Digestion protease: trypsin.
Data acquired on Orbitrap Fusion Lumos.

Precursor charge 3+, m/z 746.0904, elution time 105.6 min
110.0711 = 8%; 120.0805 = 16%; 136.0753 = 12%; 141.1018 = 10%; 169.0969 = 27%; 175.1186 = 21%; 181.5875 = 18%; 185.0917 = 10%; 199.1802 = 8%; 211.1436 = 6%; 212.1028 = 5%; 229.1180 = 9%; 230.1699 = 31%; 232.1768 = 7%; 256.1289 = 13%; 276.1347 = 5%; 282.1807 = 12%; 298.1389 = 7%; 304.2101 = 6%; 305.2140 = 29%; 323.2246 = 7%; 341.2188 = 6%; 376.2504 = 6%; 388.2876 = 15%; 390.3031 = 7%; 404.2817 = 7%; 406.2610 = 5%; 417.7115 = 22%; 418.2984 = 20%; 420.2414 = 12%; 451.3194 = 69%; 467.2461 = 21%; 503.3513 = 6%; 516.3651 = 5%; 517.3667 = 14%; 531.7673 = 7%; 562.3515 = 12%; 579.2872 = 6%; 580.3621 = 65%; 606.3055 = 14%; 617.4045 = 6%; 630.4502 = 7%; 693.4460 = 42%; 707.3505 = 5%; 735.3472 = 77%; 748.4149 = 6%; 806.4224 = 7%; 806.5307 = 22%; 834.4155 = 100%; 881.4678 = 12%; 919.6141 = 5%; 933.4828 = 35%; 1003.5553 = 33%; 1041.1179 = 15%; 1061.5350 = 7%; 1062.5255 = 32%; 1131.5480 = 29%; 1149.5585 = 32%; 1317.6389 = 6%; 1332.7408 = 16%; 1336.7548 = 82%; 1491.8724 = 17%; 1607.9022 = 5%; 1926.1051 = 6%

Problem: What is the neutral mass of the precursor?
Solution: Computed: 2235.249 Da. Method: (m/z − 1.00728) × 3.

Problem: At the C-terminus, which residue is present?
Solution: K, lysine.

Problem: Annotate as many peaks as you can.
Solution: 451.3194 y1, 580.3621 y2, 693.4460 y3, 806.5307 y4, 919.6141 y5, 420.2414 b1, 606.3055 b3, 735.3472 b4, 834.4155 b5, 933.4828 b6, 1062.5255 b7, 1149.5585 b8, 1317.6389 b10, 562.3515 y2-H2O, 1131.5480 b8-H2O, 707.3505 a4, 806.4224 a5, 141.1018 internal PA-CO, 169.0969 internal PA, 185.0917 internal SP, 229.1180 internal EV, 256.1289 internal SPA, 282.1807 internal PAL, 305.2140 intact tag

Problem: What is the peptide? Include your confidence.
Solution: [TMTpro]-DGEEVVESPALLLEK[TMTpro] - 99%

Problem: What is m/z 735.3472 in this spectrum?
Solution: Identity of m/z 735.3472: b4 - the first 4 residues (DGEE), charge 1+.

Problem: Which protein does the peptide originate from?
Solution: Obscurin-like protein 1 (Obsl1, D3YYU8), residues 934 to 948; it is shared, with other genes numbering 1.

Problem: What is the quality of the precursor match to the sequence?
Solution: We calculate m/z 746.0905, so the error is -0.1 ppm.